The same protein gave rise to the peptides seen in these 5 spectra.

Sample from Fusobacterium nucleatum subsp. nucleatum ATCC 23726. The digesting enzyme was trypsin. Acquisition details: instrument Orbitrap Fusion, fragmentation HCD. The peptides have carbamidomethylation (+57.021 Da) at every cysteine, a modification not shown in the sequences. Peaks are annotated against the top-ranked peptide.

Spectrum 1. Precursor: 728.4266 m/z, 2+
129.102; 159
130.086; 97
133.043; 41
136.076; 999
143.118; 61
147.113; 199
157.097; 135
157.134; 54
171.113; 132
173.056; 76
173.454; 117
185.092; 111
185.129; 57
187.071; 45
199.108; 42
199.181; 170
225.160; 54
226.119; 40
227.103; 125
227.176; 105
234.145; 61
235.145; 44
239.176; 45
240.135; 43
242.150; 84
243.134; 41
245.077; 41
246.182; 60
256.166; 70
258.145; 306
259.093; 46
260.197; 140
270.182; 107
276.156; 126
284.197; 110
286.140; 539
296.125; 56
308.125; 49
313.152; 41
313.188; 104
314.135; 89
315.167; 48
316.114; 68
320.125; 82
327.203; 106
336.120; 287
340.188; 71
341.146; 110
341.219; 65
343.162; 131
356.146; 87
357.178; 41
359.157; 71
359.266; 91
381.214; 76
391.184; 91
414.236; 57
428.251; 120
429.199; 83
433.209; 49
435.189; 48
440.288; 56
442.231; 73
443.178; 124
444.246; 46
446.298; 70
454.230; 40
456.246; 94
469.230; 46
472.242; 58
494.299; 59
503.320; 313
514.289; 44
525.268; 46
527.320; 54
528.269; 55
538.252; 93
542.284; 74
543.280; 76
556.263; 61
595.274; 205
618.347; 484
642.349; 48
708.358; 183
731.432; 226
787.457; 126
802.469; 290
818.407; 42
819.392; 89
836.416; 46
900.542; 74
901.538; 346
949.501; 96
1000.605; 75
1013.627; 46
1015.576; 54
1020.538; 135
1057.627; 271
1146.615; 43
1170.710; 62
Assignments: {"129.10": "y(1)-H2O", "130.09": "y(1)-NH3", "147.11": "y(1)", "173.06": "b(2)", "256.17": "internal GVV", "258.15": "a(3)", "260.20": "y(2)", "270.18": "internal IGV", "284.20": "internal GII", "286.14": "b(3)", "327.20": "internal GVVA", "341.22": "internal GIIG", "357.18": "internal ALN[Deamidated]G", "359.16": "internal N[Deamidated]GSV", "359.27": "y(3)", "381.21": "b(4)-H2O", "428.25": "a(5)", "446.30": "y(4)", "456.25": "b(5)", "503.32": "y(5)", "618.35": "y(6)", "731.43": "y(7)", "802.47": "y(8)", "901.54": "y(9)", "1000.61": "y(10)", "1057.63": "y(11)", "1170.71": "y(12)"}
Proposed sequence: DGIIGVVALN[Deamidated]GSVIK (confidence 99%)

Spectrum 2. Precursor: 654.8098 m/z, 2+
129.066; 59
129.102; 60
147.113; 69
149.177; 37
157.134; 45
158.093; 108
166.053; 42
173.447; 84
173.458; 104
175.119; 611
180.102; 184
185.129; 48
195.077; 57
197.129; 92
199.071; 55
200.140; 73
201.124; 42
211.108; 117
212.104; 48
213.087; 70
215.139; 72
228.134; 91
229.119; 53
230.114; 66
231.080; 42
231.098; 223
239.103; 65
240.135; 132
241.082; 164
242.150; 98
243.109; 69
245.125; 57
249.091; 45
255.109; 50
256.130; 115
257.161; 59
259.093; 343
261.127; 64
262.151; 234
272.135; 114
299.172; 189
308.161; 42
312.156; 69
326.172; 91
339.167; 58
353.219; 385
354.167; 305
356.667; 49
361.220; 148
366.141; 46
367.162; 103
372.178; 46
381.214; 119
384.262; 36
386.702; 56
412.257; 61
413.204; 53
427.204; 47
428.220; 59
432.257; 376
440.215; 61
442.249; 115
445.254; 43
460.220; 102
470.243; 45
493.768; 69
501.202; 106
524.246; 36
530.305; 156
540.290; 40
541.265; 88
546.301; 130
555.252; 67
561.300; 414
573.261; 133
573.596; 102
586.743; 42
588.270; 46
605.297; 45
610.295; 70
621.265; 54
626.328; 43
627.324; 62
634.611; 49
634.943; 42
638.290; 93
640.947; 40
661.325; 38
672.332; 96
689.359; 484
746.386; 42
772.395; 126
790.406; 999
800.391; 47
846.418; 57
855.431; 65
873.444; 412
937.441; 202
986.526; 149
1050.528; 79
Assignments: {"158.09": "y(1)-NH3", "175.12": "y(1)", "212.10": "internal TQ-H2O", "230.11": "internal TQ", "231.08": "internal M[Oxidation]T-H2O", "231.10": "a(2)", "241.08": "b(2)-H2O", "245.13": "y(2)-NH3", "249.09": "internal M[Oxidation]T", "259.09": "b(2)", "261.13": "internal LM[Oxidation]", "262.15": "y(2)", "354.17": "b(3)-H2O", "361.22": "y(3)", "372.18": "b(3)", "386.70": "y(7)-H2O++", "432.26": "y(4)", "460.22": "y(8)-H2O++", "501.20": "b(4)-H2O", "561.30": "y(5)", "672.33": "y(6)-NH3", "689.36": "y(6)", "772.40": "y(7)-H2O", "790.41": "y(7)", "873.44": "y(8)-CH4SO", "937.44": "y(8)", "986.53": "y(9)-CH4SO", "1050.53": "y(9)"}
Proposed sequence: EELM[Oxidation]TQEAVSR (confidence 99%)

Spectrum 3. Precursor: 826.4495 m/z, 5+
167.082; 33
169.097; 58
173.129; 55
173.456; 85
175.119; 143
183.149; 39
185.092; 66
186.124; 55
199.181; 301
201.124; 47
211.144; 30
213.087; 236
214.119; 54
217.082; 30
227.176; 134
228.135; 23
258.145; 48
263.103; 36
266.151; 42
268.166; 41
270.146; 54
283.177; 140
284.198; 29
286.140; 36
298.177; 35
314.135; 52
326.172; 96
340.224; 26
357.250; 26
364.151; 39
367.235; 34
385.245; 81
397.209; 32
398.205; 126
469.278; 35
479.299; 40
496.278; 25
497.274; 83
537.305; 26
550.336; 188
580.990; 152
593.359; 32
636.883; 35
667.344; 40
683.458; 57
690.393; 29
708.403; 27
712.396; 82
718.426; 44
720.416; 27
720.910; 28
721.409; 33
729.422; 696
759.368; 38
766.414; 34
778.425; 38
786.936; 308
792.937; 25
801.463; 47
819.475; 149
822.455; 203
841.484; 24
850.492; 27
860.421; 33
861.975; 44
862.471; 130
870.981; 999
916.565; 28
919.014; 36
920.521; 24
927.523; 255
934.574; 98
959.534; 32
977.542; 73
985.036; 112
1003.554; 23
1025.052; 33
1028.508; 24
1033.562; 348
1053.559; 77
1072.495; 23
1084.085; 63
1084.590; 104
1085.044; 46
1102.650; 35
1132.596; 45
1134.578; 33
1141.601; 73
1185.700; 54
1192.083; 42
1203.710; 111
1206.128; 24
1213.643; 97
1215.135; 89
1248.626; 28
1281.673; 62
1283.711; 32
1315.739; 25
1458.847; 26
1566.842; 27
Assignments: {"167.08": "internal PS-H2O", "169.10": "internal AP", "175.12": "y(1)", "183.15": "internal IP-CO", "185.09": "internal PS", "186.12": "internal GK", "199.18": "a(2)", "211.14": "internal IP", "213.09": "internal PD", "214.12": "internal VN", "217.08": "internal DT", "227.18": "b(2)", "263.10": "internal FD", "268.17": "internal PVA", "270.15": "internal PAT", "283.18": "internal PGK", "284.20": "b(3)", "286.14": "internal TPS", "314.14": "internal DTP", "326.17": "internal PDI", "357.25": "a(4)", "364.15": "internal FDT", "367.24": "b(4)-H2O", "385.25": "b(4)", "397.21": "internal DIPA", "398.21": "internal PSVN", "479.30": "internal PGKPV", "497.27": "internal PSVNV", "537.31": "internal PVAPAT", "550.34": "internal PGKPVA", "580.99": "y(16)+++", "636.88": "y(11)++", "683.46": "y(6)", "720.42": "y(13)-H2O++", "720.91": "y(13)-NH3++", "721.41": "y(13)-NH3++ M+1", "729.42": "y(13)++", "778.43": "y(14)-NH3++", "786.94": "y(14)++", "822.46": "y(15)++", "841.48": "b(18)-H2O++", "850.49": "b(18)++", "861.98": "y(16)-H2O++", "862.47": "y(16)-NH3++", "870.98": "y(16)++", "916.57": "b(10)-H2O", "919.01": "y(17)-NH3++", "927.52": "y(17)++", "934.57": "b(10)", "985.04": "y(18)++", "1025.05": "y(19)-NH3++", "1033.56": "y(19)++", "1084.09": "y(20)++", "1084.59": "y(20)++ M+1", "1132.60": "y(21)-H2O++", "1141.60": "y(21)++", "1203.71": "b(13)", "1206.13": "y(22)-H2O++", "1215.14": "y(22)++"}
Proposed sequence: LIGTPGKPVAPATPSVNVFDTPDIPAN[Deamidated]GQSFAQRPIIGKR (confidence 98%)

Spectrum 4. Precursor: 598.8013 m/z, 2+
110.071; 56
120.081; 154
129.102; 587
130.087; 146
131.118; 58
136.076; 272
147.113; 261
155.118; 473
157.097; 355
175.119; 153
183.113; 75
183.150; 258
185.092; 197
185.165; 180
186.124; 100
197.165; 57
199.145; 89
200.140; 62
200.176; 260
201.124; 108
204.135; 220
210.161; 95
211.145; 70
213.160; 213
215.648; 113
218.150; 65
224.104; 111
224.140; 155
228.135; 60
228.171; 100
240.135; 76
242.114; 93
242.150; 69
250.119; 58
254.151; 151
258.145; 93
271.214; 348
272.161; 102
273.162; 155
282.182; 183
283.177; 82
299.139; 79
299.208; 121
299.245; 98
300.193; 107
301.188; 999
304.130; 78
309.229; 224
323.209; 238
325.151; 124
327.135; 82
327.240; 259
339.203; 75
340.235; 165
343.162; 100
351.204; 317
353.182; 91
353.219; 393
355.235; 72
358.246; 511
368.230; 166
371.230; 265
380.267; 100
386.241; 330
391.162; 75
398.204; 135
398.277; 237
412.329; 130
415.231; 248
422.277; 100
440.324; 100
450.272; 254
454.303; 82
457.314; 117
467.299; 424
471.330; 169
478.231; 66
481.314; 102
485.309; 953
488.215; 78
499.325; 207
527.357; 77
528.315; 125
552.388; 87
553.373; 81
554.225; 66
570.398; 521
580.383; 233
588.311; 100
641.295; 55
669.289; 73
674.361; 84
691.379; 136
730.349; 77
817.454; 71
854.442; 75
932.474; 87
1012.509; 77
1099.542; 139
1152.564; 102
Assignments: {"129.10": "y(1)-H2O", "130.09": "y(1)-NH3", "136.08": "imm Y", "147.11": "y(1)", "157.10": "a(2)", "185.09": "b(2)", "186.12": "y(2)-H2O", "204.14": "y(2)", "224.10": "b(3)-H2O", "242.11": "b(3)", "283.18": "y(3)-H2O", "301.19": "y(3)", "325.15": "b(4)-H2O", "343.16": "b(4)", "398.20": "y(4)-NH3", "415.23": "y(4)", "488.22": "b(5)-H2O", "528.32": "y(5)", "641.30": "a(6)", "669.29": "b(6)", "691.38": "y(6)", "854.44": "y(7)", "1012.51": "y(9)", "1099.54": "y(10)"}
Proposed sequence: PSGTYYLNPGK (confidence 99%)

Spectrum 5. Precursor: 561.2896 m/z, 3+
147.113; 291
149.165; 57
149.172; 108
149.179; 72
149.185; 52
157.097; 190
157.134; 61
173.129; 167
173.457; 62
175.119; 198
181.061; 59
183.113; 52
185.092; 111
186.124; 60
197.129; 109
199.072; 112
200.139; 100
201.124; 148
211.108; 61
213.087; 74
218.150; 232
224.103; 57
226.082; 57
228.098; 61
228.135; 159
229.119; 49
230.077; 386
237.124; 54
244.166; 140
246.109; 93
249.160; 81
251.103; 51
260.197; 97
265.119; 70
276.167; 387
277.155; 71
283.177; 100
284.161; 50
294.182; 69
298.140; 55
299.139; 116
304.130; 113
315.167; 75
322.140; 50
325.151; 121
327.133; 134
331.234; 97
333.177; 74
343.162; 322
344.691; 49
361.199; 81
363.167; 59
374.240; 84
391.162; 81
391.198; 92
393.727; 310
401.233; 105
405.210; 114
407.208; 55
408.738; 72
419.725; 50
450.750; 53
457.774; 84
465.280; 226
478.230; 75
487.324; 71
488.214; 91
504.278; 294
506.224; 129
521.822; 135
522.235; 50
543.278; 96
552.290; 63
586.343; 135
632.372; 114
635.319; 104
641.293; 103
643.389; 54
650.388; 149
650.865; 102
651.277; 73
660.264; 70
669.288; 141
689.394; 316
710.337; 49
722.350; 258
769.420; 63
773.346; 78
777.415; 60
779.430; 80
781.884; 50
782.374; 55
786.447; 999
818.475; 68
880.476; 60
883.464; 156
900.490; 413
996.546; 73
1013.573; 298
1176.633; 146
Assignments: {"157.10": "a(2)", "175.12": "y(1)", "185.09": "b(2)", "186.12": "internal GK", "200.14": "internal LN-CO", "201.12": "internal VE-CO", "211.11": "internal VE-H2O", "224.10": "b(3)-H2O", "228.10": "internal SGT-H2O", "228.14": "internal LN", "229.12": "internal VE", "237.12": "internal TY-CO", "246.11": "internal SGT", "249.16": "internal YL-CO", "265.12": "internal TY", "276.17": "y(2)", "277.16": "internal YL", "283.18": "internal PGK", "299.14": "internal YY-CO", "304.13": "internal GTY-H2O", "315.17": "a(4)", "322.14": "internal GTY", "325.15": "b(4)-H2O", "327.13": "internal YY", "343.16": "b(4)", "391.20": "internal YLN", "393.73": "y(7)++", "405.21": "y(3)", "450.75": "y(8)++", "478.23": "a(5)", "488.21": "b(5)-H2O", "504.28": "y(4)", "506.22": "b(5)", "632.37": "y(5)", "641.29": "a(6)", "651.28": "b(6)-H2O", "669.29": "b(6)", "689.39": "y(6)", "769.42": "y(7)-NH3", "782.37": "b(7)", "786.45": "y(7)", "883.46": "y(8)-NH3", "900.49": "y(8)", "996.55": "y(9)-NH3", "1013.57": "y(9)", "1176.63": "y(10)"}
Proposed sequence: PSGTYYLNPGKVETR (confidence 99%)

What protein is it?
Autotransporter beta-domain protein (HMPREF0397_0697, D5RBW2).